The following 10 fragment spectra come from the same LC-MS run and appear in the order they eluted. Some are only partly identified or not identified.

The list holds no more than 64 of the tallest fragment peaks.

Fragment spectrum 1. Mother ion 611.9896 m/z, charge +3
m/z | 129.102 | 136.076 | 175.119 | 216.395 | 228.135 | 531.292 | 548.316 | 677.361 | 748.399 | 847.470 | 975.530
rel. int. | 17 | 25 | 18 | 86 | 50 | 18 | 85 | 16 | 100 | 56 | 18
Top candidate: VQTAIAM[Oxidation]QQVAEPYIR (90%)
Mods: oxidation on M7
Precursor error: +0.8 ppm
Backbone bonds with an ion: 7 of 15
Labelled peaks:
748.399 y6
548.316 y4
847.470 y7
228.135 b2
136.076 imm(Y)
175.119 y1
975.530 y8
531.292 y4-NH3
677.361 y5

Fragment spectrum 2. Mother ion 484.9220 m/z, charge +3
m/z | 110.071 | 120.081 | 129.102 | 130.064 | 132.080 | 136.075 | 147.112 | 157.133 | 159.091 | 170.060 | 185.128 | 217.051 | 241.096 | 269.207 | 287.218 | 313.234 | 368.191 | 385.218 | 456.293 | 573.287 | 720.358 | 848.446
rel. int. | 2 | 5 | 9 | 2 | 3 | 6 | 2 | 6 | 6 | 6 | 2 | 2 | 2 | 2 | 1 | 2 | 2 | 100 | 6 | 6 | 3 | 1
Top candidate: WAIAYKFPAEEK (90%)
Mods: none
Precursor error: -0.5 ppm
Backbone bonds with an ion: 4 of 11
Labelled peaks:
129.102 y1-H2O
573.287 y5
136.075 imm(Y)
159.091 imm(W)
120.081 imm(F)
720.358 y6
147.112 y1
848.446 y7

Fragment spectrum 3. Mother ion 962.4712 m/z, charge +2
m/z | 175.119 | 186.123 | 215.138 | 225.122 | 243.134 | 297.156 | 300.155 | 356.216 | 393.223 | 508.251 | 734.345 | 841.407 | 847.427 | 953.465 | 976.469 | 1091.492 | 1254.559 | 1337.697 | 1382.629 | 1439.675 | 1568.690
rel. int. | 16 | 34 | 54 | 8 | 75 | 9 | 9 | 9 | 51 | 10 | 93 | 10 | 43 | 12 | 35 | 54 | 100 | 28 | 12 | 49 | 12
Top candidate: EILEGKYDELPEDAFR (99%)
Mods: none
Precursor error: +0.9 ppm
Backbone bonds with an ion: 11 of 15
Labelled peaks:
1254.559 y10
734.345 y6
243.134 b2
215.138 a2
1091.492 y9
393.223 y3
1439.675 y12
847.427 y7
976.469 y8
186.123 internal GK
175.119 y1
953.465 p-H2O 2+
508.251 y4
841.407 y14 2+
300.155 internal LEG
356.216 b3
225.122 b2-H2O

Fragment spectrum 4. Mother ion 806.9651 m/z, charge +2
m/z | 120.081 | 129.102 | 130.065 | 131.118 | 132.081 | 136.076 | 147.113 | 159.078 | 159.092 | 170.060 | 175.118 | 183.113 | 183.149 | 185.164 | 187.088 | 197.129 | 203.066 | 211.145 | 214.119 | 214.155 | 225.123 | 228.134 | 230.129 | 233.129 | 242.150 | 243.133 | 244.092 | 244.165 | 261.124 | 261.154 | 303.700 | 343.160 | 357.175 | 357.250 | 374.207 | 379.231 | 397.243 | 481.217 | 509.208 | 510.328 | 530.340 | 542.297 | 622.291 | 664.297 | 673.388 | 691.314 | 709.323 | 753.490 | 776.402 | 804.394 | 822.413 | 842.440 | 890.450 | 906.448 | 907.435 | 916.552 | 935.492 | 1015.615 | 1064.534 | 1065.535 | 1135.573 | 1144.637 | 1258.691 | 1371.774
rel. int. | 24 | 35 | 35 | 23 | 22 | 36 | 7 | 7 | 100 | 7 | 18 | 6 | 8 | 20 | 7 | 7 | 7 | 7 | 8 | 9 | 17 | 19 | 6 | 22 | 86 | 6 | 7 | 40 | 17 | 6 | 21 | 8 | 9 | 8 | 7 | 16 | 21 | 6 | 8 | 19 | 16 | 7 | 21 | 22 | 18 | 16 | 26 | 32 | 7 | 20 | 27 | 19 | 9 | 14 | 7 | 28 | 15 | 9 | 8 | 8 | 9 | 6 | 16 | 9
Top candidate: LQINEVYPISVIPK (99%)
Mods: none
Precursor error: -4.9 ppm
Backbone bonds with an ion: 8 of 13
Labelled peaks:
242.150 b2
244.165 y2
136.076 imm(Y)
129.102 y1-H2O
753.490 y7
916.552 y8
397.243 internal PISV
510.328 internal PISVI
842.440 b7-H2O
225.123 b2-NH3
1258.691 y11
1015.615 y9
214.155 a2
357.175 internal INE
1371.774 y12
343.160 internal NEV
357.250 y3
147.113 y1
374.207 internal YPI

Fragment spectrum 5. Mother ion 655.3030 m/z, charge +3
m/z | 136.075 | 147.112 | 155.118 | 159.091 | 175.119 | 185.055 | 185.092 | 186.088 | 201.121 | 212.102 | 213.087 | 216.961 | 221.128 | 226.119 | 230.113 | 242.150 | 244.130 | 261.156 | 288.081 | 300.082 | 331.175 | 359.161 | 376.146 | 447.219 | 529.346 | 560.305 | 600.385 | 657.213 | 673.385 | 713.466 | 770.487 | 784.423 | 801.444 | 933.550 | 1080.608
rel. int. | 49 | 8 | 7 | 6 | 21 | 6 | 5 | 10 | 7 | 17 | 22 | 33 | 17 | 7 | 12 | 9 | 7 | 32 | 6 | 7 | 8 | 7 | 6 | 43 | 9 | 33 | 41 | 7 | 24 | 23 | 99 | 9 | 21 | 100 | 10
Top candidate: DSDGDGQPDYLQLIADNK (90%)
Mods: none
Precursor error: +3.3 ppm
Backbone bonds with an ion: 6 of 17
Labelled peaks:
136.075 imm(Y)
447.219 y4
560.305 y5
261.156 y2
673.385 y6
801.444 y7
784.423 y7-NH3
147.112 y1
657.213 b7-H2O
300.082 b3-H2O
359.161 y3-NH3
244.130 y2-NH3
288.081 internal DGD
185.055 b2-H2O
Further peaks fit a co-eluting peptide: GATFYGIAVALAR (2+), giving y1 175.119, b3 230.113, y5 529.346, y6 600.385, y7 713.466, y8 770.487, y9 933.550

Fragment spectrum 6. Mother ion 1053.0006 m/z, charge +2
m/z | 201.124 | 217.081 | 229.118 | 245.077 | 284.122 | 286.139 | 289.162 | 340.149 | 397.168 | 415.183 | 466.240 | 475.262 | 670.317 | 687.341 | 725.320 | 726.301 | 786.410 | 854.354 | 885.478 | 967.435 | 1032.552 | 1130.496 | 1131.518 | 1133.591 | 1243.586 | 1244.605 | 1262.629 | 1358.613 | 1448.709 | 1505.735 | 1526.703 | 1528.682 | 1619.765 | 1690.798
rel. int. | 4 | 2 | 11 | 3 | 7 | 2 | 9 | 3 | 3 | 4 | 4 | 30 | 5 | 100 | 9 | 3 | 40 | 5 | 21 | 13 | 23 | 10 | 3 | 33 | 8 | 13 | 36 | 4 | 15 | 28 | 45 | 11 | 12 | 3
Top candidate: VEADANGWETFVVPDSVGGR (99%)
Mods: none
Precursor error: +0.2 ppm
Backbone bonds with an ion: 13 of 19
Labelled peaks:
687.341 y7
786.410 y8
1262.629 y12
1133.591 y11
475.262 y5
1505.735 y14
1032.552 y10
885.478 y9
1448.709 y13
1619.765 y15
229.118 b2
289.162 y3
670.317 y7-NH3
201.124 a2
415.183 b4
1690.798 y16
397.168 b4-H2O

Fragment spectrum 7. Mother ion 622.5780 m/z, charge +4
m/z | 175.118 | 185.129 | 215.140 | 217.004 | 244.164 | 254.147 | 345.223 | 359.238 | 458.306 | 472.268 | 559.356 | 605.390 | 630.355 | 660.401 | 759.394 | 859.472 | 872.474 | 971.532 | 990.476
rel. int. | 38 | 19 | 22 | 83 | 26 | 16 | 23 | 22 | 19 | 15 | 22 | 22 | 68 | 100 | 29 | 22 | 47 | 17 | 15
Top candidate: KININNYNDDAIQVLEGLDAVR (60%); or another sequence or form (40%)
Labelled peaks:
630.355 y6
872.474 y8
175.118 y1
759.394 y7
345.223 y3
Further peaks fit a co-eluting peptide: SKPHVNIGTIGHVDHGKTTLTAAITTVLAR (5+), giving y3 359.238, y4 458.306, y5 559.356, y6 660.401

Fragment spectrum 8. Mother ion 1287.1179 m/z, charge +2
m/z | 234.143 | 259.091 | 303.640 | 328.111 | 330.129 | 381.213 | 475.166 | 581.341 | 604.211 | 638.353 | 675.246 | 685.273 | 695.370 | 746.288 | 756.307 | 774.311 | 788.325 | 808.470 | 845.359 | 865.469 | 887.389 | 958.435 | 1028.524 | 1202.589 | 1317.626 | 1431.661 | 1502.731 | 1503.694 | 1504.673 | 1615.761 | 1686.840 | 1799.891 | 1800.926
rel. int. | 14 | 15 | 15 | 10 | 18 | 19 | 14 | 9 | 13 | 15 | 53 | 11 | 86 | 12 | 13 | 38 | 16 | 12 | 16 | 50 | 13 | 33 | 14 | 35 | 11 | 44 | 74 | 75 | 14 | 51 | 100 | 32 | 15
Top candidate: VDTEEEAIALANDSSYGLGGTVFSK (99%)
Mods: none
Precursor error: +1.2 ppm
Backbone bonds with an ion: 14 of 24
Labelled peaks:
1686.840 y17
695.370 y7
1502.731 y15
1615.761 y16
865.469 y9
1431.661 y14
774.311 b7
1202.589 y12
958.435 b9
1799.891 y18
381.213 y3
330.129 internal EEA
259.091 internal EE
638.353 y6
1028.524 y10
475.166 internal DTEE
234.143 y2
756.307 b7-H2O
887.389 b8
808.470 y8
685.273 b6-H2O
1317.626 y13

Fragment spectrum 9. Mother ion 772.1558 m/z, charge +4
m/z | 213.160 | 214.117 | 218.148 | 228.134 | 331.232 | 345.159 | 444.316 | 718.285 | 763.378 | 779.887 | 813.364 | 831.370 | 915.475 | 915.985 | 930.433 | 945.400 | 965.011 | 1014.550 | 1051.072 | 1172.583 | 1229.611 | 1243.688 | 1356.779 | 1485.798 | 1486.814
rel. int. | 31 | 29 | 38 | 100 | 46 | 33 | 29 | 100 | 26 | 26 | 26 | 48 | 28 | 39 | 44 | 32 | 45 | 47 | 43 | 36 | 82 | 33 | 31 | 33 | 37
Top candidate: NIPTSSSEEIVVNMVEIDDKDNVLLLAK (90%)
Mods: none
Precursor error: +1.3 ppm
Backbone bonds with an ion: 11 of 27
Labelled peaks:
228.134 b2
1014.550 y18 2+
331.232 y3
965.011 y17 2+
218.148 y2
1486.814 y13 13C
1243.688 y11
345.159 internal VNM
1485.798 y13
945.400 b9
1356.779 y12
213.160 internal IV
444.316 y4
214.117 internal VN
915.475 y16 2+

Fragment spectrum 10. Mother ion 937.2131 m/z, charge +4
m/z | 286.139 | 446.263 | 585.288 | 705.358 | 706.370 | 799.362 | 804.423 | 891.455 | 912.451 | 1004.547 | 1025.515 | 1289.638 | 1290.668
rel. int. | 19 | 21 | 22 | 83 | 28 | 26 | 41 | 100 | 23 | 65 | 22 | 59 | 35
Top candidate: GLAMDPDVLLFDEPTSALDPEMVGEVLSVMQDLAK (60%); or another sequence or form (40%)
Labelled peaks:
891.455 y8
705.358 y6
1004.547 y9
804.423 y7
799.362 b8
912.451 b9
1025.515 b10
585.288 internal PTSALD
446.263 y4
286.139 internal PTS

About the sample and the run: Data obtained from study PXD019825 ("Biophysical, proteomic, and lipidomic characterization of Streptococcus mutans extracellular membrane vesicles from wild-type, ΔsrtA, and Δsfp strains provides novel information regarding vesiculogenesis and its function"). The biological source of the sample is Streptococcus mutans serotype C. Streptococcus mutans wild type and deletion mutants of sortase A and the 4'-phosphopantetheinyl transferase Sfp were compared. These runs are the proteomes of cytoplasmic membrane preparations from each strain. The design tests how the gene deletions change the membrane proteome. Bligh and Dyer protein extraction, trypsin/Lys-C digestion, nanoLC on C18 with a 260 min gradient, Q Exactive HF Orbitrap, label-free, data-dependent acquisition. Recorded for this sample: material: cytoplasmic membrane; medium: Terleckyj defined medium; genotype: srtA deletion. The peptides come from proteins digested with trypsin. Mass spectrometer used: Q Exactive HF.